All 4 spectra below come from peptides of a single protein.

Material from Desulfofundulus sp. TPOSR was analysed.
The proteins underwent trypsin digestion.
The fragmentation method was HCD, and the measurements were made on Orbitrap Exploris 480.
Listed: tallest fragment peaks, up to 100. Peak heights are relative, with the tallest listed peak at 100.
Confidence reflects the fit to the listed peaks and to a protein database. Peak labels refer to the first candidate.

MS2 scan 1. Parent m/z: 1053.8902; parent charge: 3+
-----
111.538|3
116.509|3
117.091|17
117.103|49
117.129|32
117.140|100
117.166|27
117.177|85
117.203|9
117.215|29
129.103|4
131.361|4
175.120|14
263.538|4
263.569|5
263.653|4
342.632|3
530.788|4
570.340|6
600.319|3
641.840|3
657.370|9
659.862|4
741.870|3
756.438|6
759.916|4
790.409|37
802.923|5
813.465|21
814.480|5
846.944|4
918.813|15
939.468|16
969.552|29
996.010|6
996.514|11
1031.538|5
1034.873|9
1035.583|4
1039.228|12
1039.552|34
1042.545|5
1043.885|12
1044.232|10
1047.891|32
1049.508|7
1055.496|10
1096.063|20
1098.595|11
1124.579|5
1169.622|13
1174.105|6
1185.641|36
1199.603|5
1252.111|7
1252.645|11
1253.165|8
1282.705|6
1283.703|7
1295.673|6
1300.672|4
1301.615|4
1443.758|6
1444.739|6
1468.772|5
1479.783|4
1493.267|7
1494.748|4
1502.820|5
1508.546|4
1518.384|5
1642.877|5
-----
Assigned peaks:
175.120  y1 +R
570.340  y5
657.370  y6 +S
756.438  y7 +V
813.465  y8 +G
969.552  y10 +GV
1098.595  y11 +E
1169.622  y12 +A
1282.705  y13 +I
1468.772  y15 +GE
1185.641  y24(2+)
790.409  b6
530.788  b8(2+) +RN
802.923  b14(2+)
939.468  b17(2+) +SGE
996.010  b18(2+) +I
1031.538  b19(2+) +A
1096.063  b20(2+) +E
1124.579  b21(2+) +G
1174.105  b22(2+) +V
1295.673  b25(2+) +GVS
1443.758  b28(2+) +PAQ
1493.267  b29(2+) +V
1042.545  b8-18
1199.603  b10-17
600.319  b10-17(2+)
1300.672  b11-17
1047.891  prec-18(3+)
996.514  b18(2+)+i
1283.703  y13+i
Best hit: YLERLDRNGVTTVSSGEIAEGVGVSPAQVR
Match confidence: very high
Other contenders: none close

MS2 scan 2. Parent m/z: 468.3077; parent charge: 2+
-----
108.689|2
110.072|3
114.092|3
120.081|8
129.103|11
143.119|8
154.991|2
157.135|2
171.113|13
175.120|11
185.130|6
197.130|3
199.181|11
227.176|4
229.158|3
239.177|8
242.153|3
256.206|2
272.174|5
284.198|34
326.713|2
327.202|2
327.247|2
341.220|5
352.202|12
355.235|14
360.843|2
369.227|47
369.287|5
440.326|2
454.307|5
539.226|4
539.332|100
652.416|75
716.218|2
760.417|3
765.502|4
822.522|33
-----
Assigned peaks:
175.120  y1 +R
272.174  y2 +P
369.227  y3 +P
539.332  y5 +AV
652.416  y6 +I
326.713  y6(2+)
765.502  y7 +I
822.522  y8 +G
171.113  b2 +IG
284.198  b3 +I
352.202  y3-17
143.119  a2
256.206  a3
157.135  IA-28 internal
185.130  IA internal
197.130  VP internal
199.181  II-28 internal
227.176  II internal
355.235  GIIA internal
Best hit: IGIIAVPPR
Match confidence: very high
Other contenders: none close

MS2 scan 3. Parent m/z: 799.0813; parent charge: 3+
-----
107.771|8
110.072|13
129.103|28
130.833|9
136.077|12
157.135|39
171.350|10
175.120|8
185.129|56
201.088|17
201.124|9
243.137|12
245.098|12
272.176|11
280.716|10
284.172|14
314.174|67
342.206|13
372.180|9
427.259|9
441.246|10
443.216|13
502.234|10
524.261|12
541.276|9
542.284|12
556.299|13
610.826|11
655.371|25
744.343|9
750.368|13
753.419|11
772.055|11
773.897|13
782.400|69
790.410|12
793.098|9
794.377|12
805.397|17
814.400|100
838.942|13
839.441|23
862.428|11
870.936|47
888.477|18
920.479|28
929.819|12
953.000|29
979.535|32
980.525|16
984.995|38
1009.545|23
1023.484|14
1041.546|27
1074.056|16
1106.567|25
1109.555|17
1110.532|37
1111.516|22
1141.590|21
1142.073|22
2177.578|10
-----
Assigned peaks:
284.172  y2 +HK
541.276  y4 +QE
753.419  y6 +VI
979.535  y8 +PE
814.400  y13(2+)
870.936  y14(2+) +L
920.479  y15(2+) +V
984.995  y16(2+) +E
1041.546  y17(2+) +L
185.129  b2 +IA
314.174  b3 +E
427.259  b4 +L
556.299  b5 +E
655.371  b6 +V
1141.590  b10
129.103  y1-18
1109.555  y9-17
782.400  y13-64(2+)
805.397  y13-18(2+)
838.942  y14-64(2+)
888.477  y15-64(2+)
953.000  y16-64(2+)
1009.545  y17-64(2+)
862.428  b15-18(2+)
157.135  a2
201.088  AE internal
243.137  EL internal
245.098  PM[Oxidation] internal
342.206  LEV internal
372.180  ELE internal
443.216  AELE internal
502.234  PM[Oxidation]EK internal
110.072  Imm-H
839.441  y14-64(2+)+i
Best hit: IAELEVLPM[Oxidation]EKM[Oxidation]PEVIQEHK
Match confidence: very high
Other contenders: none close

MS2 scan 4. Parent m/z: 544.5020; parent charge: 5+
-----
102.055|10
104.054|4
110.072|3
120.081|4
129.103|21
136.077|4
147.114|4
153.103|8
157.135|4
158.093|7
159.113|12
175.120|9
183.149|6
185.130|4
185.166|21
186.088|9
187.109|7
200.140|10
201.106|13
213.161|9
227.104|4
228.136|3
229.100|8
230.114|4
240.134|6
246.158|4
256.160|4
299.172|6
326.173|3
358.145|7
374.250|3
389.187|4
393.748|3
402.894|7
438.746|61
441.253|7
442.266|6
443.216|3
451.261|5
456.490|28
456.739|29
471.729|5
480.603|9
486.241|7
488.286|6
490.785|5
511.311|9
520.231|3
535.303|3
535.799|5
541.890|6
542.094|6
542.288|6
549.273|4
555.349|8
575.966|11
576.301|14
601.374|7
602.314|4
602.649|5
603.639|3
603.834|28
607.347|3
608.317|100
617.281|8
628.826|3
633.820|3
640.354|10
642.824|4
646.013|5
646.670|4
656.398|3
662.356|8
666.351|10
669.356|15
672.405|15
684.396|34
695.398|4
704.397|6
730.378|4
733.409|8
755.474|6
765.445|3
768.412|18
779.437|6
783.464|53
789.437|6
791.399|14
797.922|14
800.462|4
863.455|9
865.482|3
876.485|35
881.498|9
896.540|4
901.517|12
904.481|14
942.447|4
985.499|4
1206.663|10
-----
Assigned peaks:
175.120  y1 +R
246.158  y2 +A
374.250  y3 +K
511.311  y4 +H
256.160  y4(2+)
640.354  y5 +E
768.412  y6 +Q
881.498  y7 +I
441.253  y7(2+)
490.785  y8(2+) +V
1206.663  y10 +PE
603.834  y10(2+)
402.894  y10(3+)
669.356  y11(2+) +M
733.409  y12(2+) +K
797.922  y13(2+) +E
863.455  y14(2+) +M
575.966  y14(3+)
608.317  y15(3+) +P
646.013  y16(3+) +L
442.266  b4
555.349  b5 +L
684.396  b6 +E
783.464  b7 +V
896.540  b8 +L
158.093  y1-17
765.445  b7-18
656.398  a6
755.474  a7
157.135  IA-28 internal
185.130  IA internal
185.166  VL-28 internal
200.140  KA internal
201.106  PM-28 internal
213.161  VL internal
227.104  PE internal
229.100  PM internal
326.173  PEV internal
358.145  PME internal
389.187  MEK internal
443.216  AELE internal
486.241  PMEK internal
520.231  MEKM internal
617.281  PMEKM internal
102.055  Imm-E
104.054  Imm-M
110.072  Imm-H
576.301  y14(3+)+i
Best hit: KIAELEVLPMEKMPEVIQEHKAR
Match confidence: very high
Other contenders: none close
Apparently also in the isolation window: NALELAAEMK [z=2] - y1 147.114, b2 186.088, b3 299.172, y5 549.273, y6 662.356, y7 791.399, y8 904.481

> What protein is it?
Redox-sensing transcriptional repressor Rex (rex, A0A1M6L7M0, Desulfofundulus thermosubterraneus).

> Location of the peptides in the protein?
YLERLDRNGVTTVSSGEIAEGVGVSPAQVR (20-49), KIAELEVLPMEKMPEVIQEHKAR (125-147), IAELEVLPMEKMPEVIQEHK (126-145), IGIIAVPPR (148-156).

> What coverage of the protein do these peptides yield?
Together they cover 62 out of 213 residues (29%).